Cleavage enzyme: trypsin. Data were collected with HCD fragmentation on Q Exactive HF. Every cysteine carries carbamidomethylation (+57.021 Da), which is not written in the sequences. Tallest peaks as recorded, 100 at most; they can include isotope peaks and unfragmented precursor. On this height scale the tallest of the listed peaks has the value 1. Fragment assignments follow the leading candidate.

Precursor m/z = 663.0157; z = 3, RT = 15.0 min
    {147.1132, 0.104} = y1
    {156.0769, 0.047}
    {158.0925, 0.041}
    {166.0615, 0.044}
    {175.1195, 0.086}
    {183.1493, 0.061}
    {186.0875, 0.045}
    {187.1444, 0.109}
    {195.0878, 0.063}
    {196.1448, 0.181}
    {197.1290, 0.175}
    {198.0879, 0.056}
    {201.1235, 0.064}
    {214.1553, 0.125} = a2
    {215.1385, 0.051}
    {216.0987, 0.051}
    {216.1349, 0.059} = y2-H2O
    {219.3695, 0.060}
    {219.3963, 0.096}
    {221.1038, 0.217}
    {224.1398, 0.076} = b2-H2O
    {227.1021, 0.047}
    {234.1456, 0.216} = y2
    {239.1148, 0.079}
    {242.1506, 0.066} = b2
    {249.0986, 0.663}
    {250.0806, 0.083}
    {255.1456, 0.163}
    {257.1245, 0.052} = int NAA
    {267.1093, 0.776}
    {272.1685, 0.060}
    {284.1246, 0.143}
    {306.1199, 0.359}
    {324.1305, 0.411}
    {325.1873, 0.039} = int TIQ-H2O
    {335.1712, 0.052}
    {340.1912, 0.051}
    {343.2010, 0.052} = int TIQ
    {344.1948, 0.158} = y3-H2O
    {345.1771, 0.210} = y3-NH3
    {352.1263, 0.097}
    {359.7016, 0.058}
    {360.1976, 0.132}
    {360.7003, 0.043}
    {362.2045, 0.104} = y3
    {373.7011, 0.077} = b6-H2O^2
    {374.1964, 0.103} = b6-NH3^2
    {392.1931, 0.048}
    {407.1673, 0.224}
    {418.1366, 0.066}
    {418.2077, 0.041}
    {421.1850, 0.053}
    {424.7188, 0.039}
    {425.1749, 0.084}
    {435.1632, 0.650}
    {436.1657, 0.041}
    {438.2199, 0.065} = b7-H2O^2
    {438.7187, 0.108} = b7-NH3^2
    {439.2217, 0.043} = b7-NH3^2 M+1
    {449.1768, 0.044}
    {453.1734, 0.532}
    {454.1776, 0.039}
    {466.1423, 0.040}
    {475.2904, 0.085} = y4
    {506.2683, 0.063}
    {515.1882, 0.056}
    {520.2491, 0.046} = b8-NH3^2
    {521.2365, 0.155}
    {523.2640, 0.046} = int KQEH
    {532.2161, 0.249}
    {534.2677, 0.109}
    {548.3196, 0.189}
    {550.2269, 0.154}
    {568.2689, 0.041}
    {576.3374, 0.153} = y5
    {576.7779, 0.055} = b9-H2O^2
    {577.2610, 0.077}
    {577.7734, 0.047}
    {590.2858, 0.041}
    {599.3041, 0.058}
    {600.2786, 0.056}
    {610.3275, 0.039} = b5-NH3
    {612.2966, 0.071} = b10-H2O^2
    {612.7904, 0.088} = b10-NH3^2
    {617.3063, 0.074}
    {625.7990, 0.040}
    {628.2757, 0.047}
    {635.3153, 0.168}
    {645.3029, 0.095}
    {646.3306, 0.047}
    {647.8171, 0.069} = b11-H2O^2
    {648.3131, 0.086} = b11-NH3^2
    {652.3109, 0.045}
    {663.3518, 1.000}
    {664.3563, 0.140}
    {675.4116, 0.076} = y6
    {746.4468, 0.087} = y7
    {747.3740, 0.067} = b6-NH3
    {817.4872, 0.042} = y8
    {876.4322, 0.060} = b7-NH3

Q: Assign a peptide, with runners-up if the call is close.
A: QLKQEHEYNAAVTIQSK [0.99]

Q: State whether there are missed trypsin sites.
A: The missed-cleavage count is 1, with no cut after K3.

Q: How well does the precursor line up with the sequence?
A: Computed m/z 663.0130, giving +4.1 ppm error.

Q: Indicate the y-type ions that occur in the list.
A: y1, y2, y3, y4, y5, y6, y7 and y8.

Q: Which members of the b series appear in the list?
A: b2.